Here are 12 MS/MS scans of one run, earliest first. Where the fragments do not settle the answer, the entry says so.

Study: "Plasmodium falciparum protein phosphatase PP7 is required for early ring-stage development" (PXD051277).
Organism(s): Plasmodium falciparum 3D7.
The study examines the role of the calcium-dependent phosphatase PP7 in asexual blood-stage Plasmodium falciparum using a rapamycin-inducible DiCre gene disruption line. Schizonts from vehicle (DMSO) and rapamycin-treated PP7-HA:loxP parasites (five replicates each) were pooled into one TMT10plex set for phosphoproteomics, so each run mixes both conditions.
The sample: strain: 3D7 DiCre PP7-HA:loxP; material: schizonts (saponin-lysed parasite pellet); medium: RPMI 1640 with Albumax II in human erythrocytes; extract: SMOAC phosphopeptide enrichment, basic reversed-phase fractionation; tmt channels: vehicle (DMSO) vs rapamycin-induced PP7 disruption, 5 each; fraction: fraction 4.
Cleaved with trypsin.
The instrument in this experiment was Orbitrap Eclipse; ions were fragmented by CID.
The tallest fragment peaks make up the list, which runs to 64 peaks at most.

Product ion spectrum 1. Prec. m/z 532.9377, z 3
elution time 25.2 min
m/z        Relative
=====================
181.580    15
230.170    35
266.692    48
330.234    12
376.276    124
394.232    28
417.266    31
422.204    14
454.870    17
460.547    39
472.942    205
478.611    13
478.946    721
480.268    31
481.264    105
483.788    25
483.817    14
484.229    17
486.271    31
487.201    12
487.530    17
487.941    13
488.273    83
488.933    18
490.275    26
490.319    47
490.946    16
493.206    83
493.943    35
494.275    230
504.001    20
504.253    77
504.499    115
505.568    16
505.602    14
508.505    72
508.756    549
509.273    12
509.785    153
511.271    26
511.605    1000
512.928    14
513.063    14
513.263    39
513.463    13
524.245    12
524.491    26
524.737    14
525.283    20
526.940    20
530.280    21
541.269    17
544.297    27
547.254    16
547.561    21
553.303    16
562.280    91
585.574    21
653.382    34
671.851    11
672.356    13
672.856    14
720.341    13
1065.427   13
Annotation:
- y1, 376.28
- y2 2+, 266.69
- y5 2+, 483.79
- b6, 1065.43
- b6-H3PO4 2+, 484.23
- b7-H3PO4 2+, 562.28
- prec-CH4SO 3+, 511.61
- prec-H2O 3+, 526.94
- cleaved tag, 230.17
Putative peptide: [+229.1629]-M[+15.9949]S[+79.9663]SYRDRK[+229.1629]
Conf.: 50%
Other candidates: [+229.1629]-M[+15.9949]SS[+79.9663]YRDRK[+229.1629] [40%]
The fragments leave the site open.
Protein match: Serine/arginine-rich splicing factor 12 (PF3D7_0503300, Q8I468); Protein's organism: Plasmodium falciparum

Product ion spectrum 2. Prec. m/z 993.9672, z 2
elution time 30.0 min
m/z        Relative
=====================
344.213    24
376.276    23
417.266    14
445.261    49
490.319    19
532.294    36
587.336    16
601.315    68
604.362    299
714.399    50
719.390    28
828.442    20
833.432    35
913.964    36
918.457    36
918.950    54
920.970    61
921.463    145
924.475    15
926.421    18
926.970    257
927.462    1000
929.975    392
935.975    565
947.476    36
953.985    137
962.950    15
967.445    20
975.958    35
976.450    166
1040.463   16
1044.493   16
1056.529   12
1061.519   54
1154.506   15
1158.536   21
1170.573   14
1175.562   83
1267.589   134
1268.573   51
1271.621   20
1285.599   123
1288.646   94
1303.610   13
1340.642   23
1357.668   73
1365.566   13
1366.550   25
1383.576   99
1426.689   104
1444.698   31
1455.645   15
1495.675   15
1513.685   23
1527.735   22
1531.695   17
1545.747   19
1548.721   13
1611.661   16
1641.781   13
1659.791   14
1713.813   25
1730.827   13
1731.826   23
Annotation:
- y1, 376.28
- y2, 490.32
- y3, 604.36
- y4, 719.39
- y5, 833.43
- y6, 947.48
- y7, 1061.52
- y8, 1175.56
- y9, 1288.65
- y10, 1455.65
- b1, 344.21
- b2, 445.26
- b3, 532.29
- b6, 926.42
- b7, 1040.46
- b8, 1154.51
- b10, 1383.58
- b12, 1611.66
- y3-NH3, 587.34
- y7-NH3, 1044.49
- y8-NH3, 1158.54
- y9-NH3, 1271.62
- y10-H3PO4, 1357.67
- y11-H3PO4, 1444.70
- y12-H3PO4, 1545.75
- b4-H3PO4, 601.32
- b5-H3PO4, 714.40
- b6-H3PO4, 828.44
- b8-H3PO4, 1056.53
- b9-H3PO4, 1170.57
- b10-H3PO4, 1285.60
- b10-H2O, 1365.57
- b10-NH3, 1366.55
- b12-H3PO4, 1513.69
- a2, 417.27
Putative peptide: [+229.1629]-NTSS[+79.9663]LNNNNDNNK[+229.1629]
Conf.: 99%
Calculated mass: 1985.9210 Da; Explained intensity: 31%; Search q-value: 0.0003; Protein match: Basal complex transmembrane protein 2 (PF3D7_0704100, C0H4K4); Protein's organism: Plasmodium falciparum

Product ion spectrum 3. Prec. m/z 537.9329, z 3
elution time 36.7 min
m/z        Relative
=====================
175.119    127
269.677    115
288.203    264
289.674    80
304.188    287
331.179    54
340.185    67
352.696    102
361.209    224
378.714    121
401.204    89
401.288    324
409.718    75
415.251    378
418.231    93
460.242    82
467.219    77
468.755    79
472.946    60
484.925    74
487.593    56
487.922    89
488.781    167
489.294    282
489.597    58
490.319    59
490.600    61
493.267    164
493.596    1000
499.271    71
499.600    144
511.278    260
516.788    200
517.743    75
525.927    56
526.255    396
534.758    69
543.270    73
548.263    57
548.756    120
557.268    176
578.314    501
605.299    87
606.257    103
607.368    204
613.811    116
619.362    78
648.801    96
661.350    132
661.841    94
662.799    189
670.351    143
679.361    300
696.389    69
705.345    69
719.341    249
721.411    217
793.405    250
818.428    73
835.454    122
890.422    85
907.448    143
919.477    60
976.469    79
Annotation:
- y1, 175.12
- y2, 288.20
- y3, 401.29
- y4 2+, 269.68
- y5, 705.35
- y7 2+, 467.22
- y8 2+, 517.74
- b2, 415.25
- b3, 578.31
- b4, 679.36
- b5, 793.41
- b6, 907.45
- b8 2+, 606.26
- b9 2+, 662.80
- b10 2+, 719.34
- y5-H3PO4, 607.37
- y5-H3PO4 2+, 304.19
- y6-H3PO4, 721.41
- y6-H3PO4 2+, 361.21
- y7-H3PO4, 835.45
- y7-H3PO4 2+, 418.23
- y8-H3PO4 2+, 468.76
- b4-H2O, 661.35
- b6-NH3, 890.42
- b7-H3PO4, 976.47
- b8-H3PO4 2+, 557.27
- b9-H3PO4 2+, 613.81
- b10-H3PO4 2+, 670.35
Putative peptide: [+229.1629]-NAYTNNS[+79.9663]HIIR
Conf.: 99%
Calculated mass: 1610.7769 Da; Explained intensity: 52%; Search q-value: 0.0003; Protein match: Uncharacterized protein (PF3D7_1206300, A0A143ZZM5); Protein's organism: Plasmodium falciparum

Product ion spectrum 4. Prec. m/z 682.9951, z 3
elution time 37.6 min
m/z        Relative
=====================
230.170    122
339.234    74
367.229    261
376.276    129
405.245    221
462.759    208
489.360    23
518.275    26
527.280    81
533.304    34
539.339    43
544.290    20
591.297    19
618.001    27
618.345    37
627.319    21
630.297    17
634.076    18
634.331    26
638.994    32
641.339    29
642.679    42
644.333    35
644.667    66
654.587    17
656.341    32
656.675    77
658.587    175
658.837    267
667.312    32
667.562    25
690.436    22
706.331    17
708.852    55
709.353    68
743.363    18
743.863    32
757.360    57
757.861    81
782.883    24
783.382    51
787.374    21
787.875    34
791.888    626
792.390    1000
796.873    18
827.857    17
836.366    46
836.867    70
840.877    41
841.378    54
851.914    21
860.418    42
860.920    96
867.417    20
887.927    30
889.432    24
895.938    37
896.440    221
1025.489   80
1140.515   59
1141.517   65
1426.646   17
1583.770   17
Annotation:
- y1, 376.28
- y2, 539.34
- y4 2+, 405.25
- y5 2+, 462.76
- y6 2+, 527.28
- y8 2+, 627.32
- y9 2+, 708.85
- y11 2+, 840.88
- b1, 367.23
- y6-H2O 2+, 518.28
- y10-H3PO4 2+, 743.36
- y11-H3PO4 2+, 791.89
- b3-H3PO4, 533.30
- b6-H3PO4, 896.44
- b7-H3PO4, 1025.49
- b8-H3PO4, 1140.52
- a1, 339.23
- cleaved tag, 230.17
- y9 2+ isotope, 709.35
- y11-H3PO4 2+ isotope, 792.39
- y11 2+ isotope, 841.38
- b8-H3PO4 isotope, 1141.52
Putative peptide: [+229.1629]-HPS[+79.9663]YAEEDRNYK[+229.1629]
Conf.: 99%
Calculated mass: 2045.9614 Da; Explained intensity: 66%; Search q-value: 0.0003; Protein match: peptidylprolyl isomerase (PF3D7_0812500, Q8IAW1); Protein's organism: Plasmodium falciparum

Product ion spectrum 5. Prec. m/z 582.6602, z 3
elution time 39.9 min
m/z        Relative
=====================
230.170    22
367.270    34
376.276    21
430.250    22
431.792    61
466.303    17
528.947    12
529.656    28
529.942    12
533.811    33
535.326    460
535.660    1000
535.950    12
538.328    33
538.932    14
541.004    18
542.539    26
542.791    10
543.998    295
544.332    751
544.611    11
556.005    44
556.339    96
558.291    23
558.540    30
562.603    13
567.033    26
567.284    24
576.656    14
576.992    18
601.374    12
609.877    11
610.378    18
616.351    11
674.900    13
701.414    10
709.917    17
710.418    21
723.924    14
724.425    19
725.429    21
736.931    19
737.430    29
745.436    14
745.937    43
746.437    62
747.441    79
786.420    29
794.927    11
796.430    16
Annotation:
- y1, 376.28
- y2 2+, 367.27
- y3 2+, 431.79
- b2, 430.25
- b4, 616.35
- y4-H3PO4 2+, 466.30
- y7-H3PO4 2+, 609.88
- b6-H3PO4, 786.42
- prec-H2O 3+, 576.66
- cleaved tag, 230.17
- prec-H2O 3+ isotope, 576.99
Putative peptide: [+229.1629]-AESVTS[+79.9663]EK[+229.1629]K[+229.1629]
Conf.: 85%
Other candidates: anything else [15%]
Calculated mass: 1744.9581 Da; Explained intensity: 7%; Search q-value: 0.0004; Protein match: Polyadenylate-binding protein-interacting protein 1, putative (PF3D7_1107300, Q8IIS9); Protein's organism: Plasmodium falciparum

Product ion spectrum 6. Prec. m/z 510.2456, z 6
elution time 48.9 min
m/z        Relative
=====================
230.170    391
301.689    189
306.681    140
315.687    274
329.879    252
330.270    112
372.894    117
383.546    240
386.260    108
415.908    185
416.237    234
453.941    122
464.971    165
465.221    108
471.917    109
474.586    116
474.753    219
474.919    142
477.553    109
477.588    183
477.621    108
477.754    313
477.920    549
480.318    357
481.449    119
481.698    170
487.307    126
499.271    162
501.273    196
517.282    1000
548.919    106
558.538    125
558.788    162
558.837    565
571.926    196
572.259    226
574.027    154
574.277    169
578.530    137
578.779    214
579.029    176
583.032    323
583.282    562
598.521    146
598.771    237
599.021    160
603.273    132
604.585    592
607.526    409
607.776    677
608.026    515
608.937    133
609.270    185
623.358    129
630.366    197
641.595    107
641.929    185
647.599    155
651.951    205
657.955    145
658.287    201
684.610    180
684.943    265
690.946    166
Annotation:
- y7 3+, 383.55
- y9 3+, 477.55
- y11 3+, 548.92
- y12 3+, 604.59
- y13 3+, 647.60
- b2, 416.24
- b3, 517.28
- b4, 630.37
- b6 2+, 558.84
- b7 2+, 623.36
- b3-H2O, 499.27
- cleaved tag, 230.17
Putative peptide: [+229.1629]-ADTLK[+229.1629]EES[+79.9663]DVS[+79.9663]DNHHNNRK[+229.1629]
Conf.: 90%
Calculated mass: 3055.4370 Da; Explained intensity: 26%; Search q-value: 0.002; Protein match: Splicing factor 1 (PF3D7_1321700, Q8IE99); Protein's organism: Plasmodium falciparum

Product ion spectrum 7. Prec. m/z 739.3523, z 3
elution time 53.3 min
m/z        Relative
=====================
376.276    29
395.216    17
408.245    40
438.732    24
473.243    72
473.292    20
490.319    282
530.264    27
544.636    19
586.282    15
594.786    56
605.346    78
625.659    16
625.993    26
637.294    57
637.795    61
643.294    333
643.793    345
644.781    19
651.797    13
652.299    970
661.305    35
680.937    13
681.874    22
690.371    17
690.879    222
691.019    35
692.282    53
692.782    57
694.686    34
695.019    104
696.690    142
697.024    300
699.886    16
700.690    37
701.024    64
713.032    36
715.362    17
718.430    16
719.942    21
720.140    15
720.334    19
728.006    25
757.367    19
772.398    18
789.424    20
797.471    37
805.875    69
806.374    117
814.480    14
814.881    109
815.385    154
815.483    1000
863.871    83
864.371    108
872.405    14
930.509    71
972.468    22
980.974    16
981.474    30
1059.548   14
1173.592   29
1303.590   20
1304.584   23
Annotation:
- y1, 376.28
- y2, 490.32
- y3, 605.35
- y4, 718.43
- y5, 815.48
- y5 2+, 408.25
- y6, 930.51
- y7, 1059.55
- y8, 1173.59
- b5, 789.42
- b5 2+, 395.22
- b6 2+, 438.73
- b13 2+, 863.87
- y2-NH3, 473.29
- y5-H2O, 797.47
- b5-NH3, 772.40
- b7-H3PO4 2+, 473.24
- b8-H3PO4 2+, 530.26
- b9-H3PO4 2+, 594.79
- b10-H3PO4, 1303.59
- b10-H3PO4 2+, 652.30
- b10-H2O 2+, 692.28
- b12-H3PO4 2+, 757.37
- b13-H3PO4 2+, 814.88
- b10-H2O 2+ isotope, 692.78
- b13-H3PO4 2+ isotope, 815.39
- b13 2+ isotope, 864.37
- b10-H3PO4 isotope, 1304.58
Putative peptide: [+229.1629]-GRC[+57.0215]SVSS[+79.9663]NEDPLDNK[+229.1629]
Conf.: 90%
Other candidates: [+229.1629]-GRC[+57.0215]SVS[+79.9663]SNEDPLDNK[+229.1629] [10%]
The fragments leave the site open.
Calculated mass: 2215.0346 Da; Explained intensity: 59%; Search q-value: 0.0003; Protein match: Calcium-dependent protein kinase 5 (CDPK5, A0A5K1K8H0); Protein's organism: Plasmodium falciparum

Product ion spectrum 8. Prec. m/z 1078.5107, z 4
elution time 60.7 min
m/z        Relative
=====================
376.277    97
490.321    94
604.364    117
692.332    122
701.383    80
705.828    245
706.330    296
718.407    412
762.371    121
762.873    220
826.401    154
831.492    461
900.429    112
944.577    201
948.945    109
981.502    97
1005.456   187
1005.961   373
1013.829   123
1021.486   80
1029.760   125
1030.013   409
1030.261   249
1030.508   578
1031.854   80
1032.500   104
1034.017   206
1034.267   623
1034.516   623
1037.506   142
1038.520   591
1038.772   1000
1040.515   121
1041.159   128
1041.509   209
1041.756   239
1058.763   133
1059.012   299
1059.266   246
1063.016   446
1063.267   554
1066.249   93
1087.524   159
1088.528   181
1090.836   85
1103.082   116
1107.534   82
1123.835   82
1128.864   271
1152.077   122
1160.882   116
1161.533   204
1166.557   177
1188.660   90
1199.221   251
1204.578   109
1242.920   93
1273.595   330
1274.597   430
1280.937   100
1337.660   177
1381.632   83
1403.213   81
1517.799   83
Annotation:
- y1, 376.28
- y2, 490.32
- y3, 604.36
- y4, 718.41
- y5, 831.49
- y6, 944.58
- b8, 1087.52
- b10, 1273.60
- b11 2+, 705.83
- b12 2+, 762.37
- b13 2+, 826.40
- b16 2+, 1005.46
- y4-NH3, 701.38
- b11 2+ isotope, 706.33
- b12 2+ isotope, 762.87
- b16 2+ isotope, 1005.96
- b8 isotope, 1088.53
- b10 isotope, 1274.60
Putative peptide: [+229.1629]-LNENTGNDADHIQNEDNK[+229.1629]M[+15.9949]S[+79.9663]SQNNEIINNNK[+229.1629]
Conf.: 45%
Other candidates: [+229.1629]-LNENTGNDADHIQNEDNK[+229.1629]M[+15.9949]SS[+79.9663]QNNEIINNNK[+229.1629] [45%]
The fragments leave the site open.
Protein match: Ubiquitin-like protein, putative (PF3D7_0922100, Q8I2T2); Protein's organism: Plasmodium falciparum

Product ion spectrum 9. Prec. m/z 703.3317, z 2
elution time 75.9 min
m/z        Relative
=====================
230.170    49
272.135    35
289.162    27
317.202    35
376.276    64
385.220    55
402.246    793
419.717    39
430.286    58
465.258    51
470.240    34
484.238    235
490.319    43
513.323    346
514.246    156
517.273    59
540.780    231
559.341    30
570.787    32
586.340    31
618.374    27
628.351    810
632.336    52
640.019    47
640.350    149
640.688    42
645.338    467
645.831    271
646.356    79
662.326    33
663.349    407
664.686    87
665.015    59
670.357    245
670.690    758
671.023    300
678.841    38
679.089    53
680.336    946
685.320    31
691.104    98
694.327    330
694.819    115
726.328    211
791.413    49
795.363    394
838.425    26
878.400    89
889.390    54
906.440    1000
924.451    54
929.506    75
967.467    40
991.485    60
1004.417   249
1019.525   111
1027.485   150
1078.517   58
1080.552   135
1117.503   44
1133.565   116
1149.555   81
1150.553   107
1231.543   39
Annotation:
- y2, 289.16
- y3, 402.25
- y4, 517.27
- y5, 680.34
- y6, 795.36
- b1, 317.20
- b2, 430.29
- b4, 726.33
- b5, 889.39
- b6, 1004.42
- b7, 1117.50
- b8, 1231.54
- y2-NH3, 272.14
- y3-NH3, 385.22
- y5-H2O, 662.33
- y7-H3PO4, 878.40
- y8-H3PO4, 991.49
- b3-H3PO4, 513.32
- b4-H3PO4, 628.35
- b5-H3PO4, 791.41
- b6-H3PO4, 906.44
- b7-H3PO4, 1019.53
- b8-H3PO4, 1133.57
- prec-H2O 2+, 694.33
- prec-NH3 2+, 694.82
- cleaved tag, 230.17
Putative peptide: [+229.1629]-SLT[+79.9663]DYDINR
Conf.: 99%
Calculated mass: 1404.6489 Da; Explained intensity: 56%; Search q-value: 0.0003; Protein match: Small heat shock protein, putative (PF3D7_1304500, Q8IES0); Protein's organism: Plasmodium falciparum

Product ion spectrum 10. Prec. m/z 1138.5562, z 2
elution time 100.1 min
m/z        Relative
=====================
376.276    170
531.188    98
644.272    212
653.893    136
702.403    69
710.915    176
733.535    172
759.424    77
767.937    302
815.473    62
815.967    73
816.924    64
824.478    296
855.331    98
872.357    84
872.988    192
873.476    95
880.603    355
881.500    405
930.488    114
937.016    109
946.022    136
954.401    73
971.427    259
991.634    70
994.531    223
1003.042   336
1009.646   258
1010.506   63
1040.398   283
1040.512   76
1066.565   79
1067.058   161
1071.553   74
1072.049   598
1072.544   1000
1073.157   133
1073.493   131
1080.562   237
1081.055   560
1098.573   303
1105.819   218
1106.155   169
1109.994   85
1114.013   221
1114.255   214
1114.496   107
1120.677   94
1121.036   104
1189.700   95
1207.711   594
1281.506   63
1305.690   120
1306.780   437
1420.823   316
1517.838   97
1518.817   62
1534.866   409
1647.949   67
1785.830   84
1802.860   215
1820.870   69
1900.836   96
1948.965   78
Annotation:
- y1, 376.28
- y2, 733.54
- y3, 880.60
- y4, 1009.65
- y6, 1305.69
- y9 2+, 816.92
- y11 2+, 930.49
- b4, 531.19
- b5, 644.27
- b7, 872.36
- b8, 971.43
- b13, 1900.84
- y4-H2O, 991.63
- y5-H2O, 1120.68
- y6-H3PO4, 1207.71
- y7-H3PO4, 1306.78
- y7-H3PO4 2+, 653.89
- y8-H3PO4, 1420.82
- y8-H3PO4 2+, 710.92
- y9-H3PO4, 1534.87
- y9-H3PO4 2+, 767.94
- y10-H3PO4, 1647.95
- y10-H3PO4 2+, 824.48
- y11-H3PO4 2+, 881.50
- y12-H3PO4 2+, 946.02
- y13-H3PO4 2+, 1003.04
- b7-NH3, 855.33
- b8-NH3, 954.40
- b13-H3PO4, 1802.86
Putative peptide: [+42.0106]-MNENLNNVS[+79.9663]EEFK[+229.1629]K[+229.1629]
Conf.: 99%
Calculated mass: 2275.0961 Da; Explained intensity: 50%; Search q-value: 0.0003; Protein match: Uncharacterized protein (PF3D7_1461100, Q8IKM1); Protein's organism: Plasmodium falciparum

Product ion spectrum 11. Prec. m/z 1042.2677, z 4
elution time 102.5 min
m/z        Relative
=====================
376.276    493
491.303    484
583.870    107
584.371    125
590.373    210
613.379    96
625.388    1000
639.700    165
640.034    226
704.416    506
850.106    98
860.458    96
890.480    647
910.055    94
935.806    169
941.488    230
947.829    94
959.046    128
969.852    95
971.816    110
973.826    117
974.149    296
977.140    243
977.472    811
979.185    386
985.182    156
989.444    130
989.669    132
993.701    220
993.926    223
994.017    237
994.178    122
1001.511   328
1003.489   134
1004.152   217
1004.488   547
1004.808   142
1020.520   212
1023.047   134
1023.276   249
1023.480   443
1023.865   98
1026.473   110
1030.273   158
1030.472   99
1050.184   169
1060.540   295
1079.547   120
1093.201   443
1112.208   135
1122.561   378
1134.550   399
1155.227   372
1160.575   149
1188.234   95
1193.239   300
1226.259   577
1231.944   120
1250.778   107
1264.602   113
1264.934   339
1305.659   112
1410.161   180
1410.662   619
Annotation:
- y1, 376.28
- y2, 491.30
- y3, 590.37
- y4, 704.42
- y6, 890.48
- y8, 1134.55
- y20 2+, 1410.16
- b6 2+, 583.87
- b10 2+, 959.05
- b10 3+, 639.70
- b17 3+, 935.81
- y7-H2O, 1001.51
- b7-H3PO4 2+, 625.39
- b10-H3PO4 2+, 910.06
- b6 2+ isotope, 584.37
- b10 3+ isotope, 640.03
Putative peptide: [+229.1629]-SLHLK[+229.1629]ET[+79.9663]PK[+229.1629]DENEEEEENLDEGENVDK[+229.1629]
Conf.: 75%
Other candidates: [+229.1629]-S[+79.9663]LHLK[+229.1629]ETPK[+229.1629]DENEEEEENLDEGENVDK[+229.1629] [15%]
The fragments leave the site open.
Protein match: RanBD1 domain-containing protein (PF3D7_0404300, Q8I1Y6); Protein's organism: Plasmodium falciparum

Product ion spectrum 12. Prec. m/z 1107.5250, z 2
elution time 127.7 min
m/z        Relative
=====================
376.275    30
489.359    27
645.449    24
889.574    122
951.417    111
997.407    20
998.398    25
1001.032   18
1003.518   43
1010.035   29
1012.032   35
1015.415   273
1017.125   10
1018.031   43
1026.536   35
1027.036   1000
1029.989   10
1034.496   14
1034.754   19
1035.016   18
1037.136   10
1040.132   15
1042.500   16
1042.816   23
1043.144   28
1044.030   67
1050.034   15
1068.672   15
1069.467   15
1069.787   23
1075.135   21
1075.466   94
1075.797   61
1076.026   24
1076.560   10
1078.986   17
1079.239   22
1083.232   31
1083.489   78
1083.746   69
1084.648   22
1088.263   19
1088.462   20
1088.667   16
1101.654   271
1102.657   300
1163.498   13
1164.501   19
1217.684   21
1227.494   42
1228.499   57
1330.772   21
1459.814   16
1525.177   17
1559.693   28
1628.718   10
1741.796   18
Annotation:
- y1, 376.28
- y2, 489.36
- y4, 645.45
- y6, 889.57
- y8, 1101.65
- b8-H3PO4, 1015.42
- b10-H3PO4, 1227.49
- y8 isotope, 1102.66
- b10-H3PO4 isotope, 1228.50
Putative peptide: [+42.0106]-S[+79.9663]NRM[+15.9949]EELDPDMLGVLK[+229.1629]
Conf.: 90%
Calculated mass: 2213.0312 Da; Explained intensity: 33%; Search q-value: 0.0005; Protein match: Translocation protein SEC62 (PF3D7_1438100, Q8IL86); Protein's organism: Plasmodium falciparum